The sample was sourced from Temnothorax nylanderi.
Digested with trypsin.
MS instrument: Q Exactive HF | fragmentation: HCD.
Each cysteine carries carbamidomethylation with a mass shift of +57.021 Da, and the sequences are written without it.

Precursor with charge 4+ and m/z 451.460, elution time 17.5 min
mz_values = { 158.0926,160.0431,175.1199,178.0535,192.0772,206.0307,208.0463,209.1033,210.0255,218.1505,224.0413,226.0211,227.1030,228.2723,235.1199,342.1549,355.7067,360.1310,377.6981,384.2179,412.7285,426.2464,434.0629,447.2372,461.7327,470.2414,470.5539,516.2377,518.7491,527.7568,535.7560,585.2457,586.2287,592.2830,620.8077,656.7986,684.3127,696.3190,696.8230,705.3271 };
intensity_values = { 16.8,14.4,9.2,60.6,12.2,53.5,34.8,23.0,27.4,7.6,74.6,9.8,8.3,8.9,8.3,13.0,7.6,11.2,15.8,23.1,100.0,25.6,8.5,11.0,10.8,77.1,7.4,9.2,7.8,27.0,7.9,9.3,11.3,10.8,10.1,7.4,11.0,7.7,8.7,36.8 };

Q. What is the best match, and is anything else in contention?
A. NAAHPEEDDGGQRPPGR
Chance of being right: 99%

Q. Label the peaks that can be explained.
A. 158.0926 a2 | 175.1199 y1 | 209.1033 internal-AH | 227.1030 internal-PE | 235.1199 internal-HP | 355.7067 y6^2+ | 384.2179 y7^2+ | 412.7285 y8^2+ | 426.2464 y4 | 461.7327 y9-NH3^2+ | 470.2414 y9^2+ | 470.5539 y13^3+ | 516.2377 y14^3+ | 518.7491 y10-H2O^2+ | 527.7568 y10^2+ | 592.2830 y11^2+ | 656.7986 y12^2+ | 696.3190 y13-H2O^2+ | 696.8230 y13-H2O^2+ 13C | 705.3271 y13^2+

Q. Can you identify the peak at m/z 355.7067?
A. The peak at m/z 355.7067 is assigned to y6^2+, which represents the last 6 residues (QRPPGR), charge 2+.